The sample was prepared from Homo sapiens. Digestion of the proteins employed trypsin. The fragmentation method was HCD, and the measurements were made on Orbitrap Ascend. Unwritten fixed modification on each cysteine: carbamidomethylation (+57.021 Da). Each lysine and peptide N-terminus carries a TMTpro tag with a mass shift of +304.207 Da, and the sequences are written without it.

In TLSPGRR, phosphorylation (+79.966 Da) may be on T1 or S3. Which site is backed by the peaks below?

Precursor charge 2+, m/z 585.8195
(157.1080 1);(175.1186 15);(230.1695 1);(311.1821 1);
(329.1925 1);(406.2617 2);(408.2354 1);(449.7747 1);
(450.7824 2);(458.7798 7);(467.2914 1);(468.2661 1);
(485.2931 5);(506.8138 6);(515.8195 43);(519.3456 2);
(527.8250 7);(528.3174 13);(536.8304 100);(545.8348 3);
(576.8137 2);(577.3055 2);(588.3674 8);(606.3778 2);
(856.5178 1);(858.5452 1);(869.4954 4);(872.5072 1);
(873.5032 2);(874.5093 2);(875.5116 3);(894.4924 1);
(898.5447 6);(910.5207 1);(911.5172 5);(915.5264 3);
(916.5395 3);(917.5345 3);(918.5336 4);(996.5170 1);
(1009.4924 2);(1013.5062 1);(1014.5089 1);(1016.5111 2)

S3 bears the modification, and the peptide is TLS(ph)PGRR. Localization to S3 is in line with b1 at 406.2617 and b2 at 519.3456; localization to T1 is not.

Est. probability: 0.95
Assignments: y1 at 175.1186 | y4 at 485.2931 | b1 at 406.2617 | b2 at 519.3456 | b6 at 996.5170 | y1-H2O at 157.1080 | y4-NH3 at 468.2661 | b3-H3PO4 at 588.3674 | b6-H3PO4 at 898.5447 | b6-H3PO4++ at 449.7747 | parent-H3PO4++ at 536.8304 | parent-H2O++ at 576.8137 | parent-NH3++ at 577.3055 | internal PGR at 311.1821